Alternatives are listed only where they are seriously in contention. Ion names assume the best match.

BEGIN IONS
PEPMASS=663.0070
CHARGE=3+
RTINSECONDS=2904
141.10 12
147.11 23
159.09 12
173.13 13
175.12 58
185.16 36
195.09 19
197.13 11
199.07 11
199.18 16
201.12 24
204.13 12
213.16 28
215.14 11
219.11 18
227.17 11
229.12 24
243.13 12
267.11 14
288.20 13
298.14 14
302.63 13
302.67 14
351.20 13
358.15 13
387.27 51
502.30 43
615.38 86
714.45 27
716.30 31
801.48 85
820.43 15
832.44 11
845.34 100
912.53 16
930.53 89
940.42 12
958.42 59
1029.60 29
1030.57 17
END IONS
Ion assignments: 175.12 = y1 | 185.16 = int. LV-CO | 195.09 = b2 | 201.12 = int. VE-CO | 213.16 = int. LV | 215.14 = int. EL-CO | 229.12 = int. VE | 243.13 = int. EL | 288.20 = y2 | 358.15 = b3 | 387.27 = y3 | 502.30 = y4 | 615.38 = y5 | 714.45 = y6 | 716.30 = b7 | 801.48 = y7 | 845.34 = b8 | 930.53 = y8 | 940.42 = b9-H2O | 958.42 = b9 | 1029.60 = y9
Proposed peptide: GHYTEGAELVESVLDVIR - 0.99
Elemental formula: C87H139N23O30; Mass error: -3.3 ppm; Bonds covered: 13 of 17; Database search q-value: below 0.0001; Measured neutral mass: 1985.999 Da

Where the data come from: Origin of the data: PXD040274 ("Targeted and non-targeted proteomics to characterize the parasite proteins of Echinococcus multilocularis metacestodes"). This sample is of Echinococcus multilocularis origin. Conditions of this sample: material: metacestode vesicle tissue; method: nanoLC C18, Q Exactive, data-dependent label-free. Proteins were cut into peptides with trypsin. Fragmentation method: HCD.